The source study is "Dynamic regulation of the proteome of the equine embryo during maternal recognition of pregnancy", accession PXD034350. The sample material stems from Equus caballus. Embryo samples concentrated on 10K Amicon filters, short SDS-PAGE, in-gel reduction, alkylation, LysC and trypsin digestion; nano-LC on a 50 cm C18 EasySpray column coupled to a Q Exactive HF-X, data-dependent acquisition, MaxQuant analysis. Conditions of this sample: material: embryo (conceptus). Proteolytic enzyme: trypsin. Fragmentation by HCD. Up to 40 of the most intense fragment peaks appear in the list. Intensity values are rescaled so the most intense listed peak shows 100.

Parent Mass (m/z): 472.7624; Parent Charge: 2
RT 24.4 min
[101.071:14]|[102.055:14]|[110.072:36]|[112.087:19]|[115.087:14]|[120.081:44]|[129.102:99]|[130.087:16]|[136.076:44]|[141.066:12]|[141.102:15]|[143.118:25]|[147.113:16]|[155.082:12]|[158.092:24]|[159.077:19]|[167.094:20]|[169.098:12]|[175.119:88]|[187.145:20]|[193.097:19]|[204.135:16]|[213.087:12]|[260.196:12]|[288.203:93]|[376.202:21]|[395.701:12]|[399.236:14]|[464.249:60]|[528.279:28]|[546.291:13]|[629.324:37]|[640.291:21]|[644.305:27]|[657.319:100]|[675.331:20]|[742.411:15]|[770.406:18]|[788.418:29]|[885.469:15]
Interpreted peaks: {"y1": 175.119, "y2": 288.203, "y4": 546.291, "y5": 675.331, "y6": 788.418, "b3": 399.236, "b4": 528.279, "b5": 657.319, "b6": 770.406, "y1-NH3": 158.092, "b5-NH3": 640.291, "a5": 629.324, "a6": 742.411, "p-NH3^2": 464.249, "imm(E)": 102.055, "imm(R-NH3)": 112.087}
Proposed peptides: {"RLEEELR": 0.98}
Modifications: none
Calculated monoisotopic mass: 943.5087 Da
Mass error: +1.6 ppm
Precursor neutral mass: 943.510 Da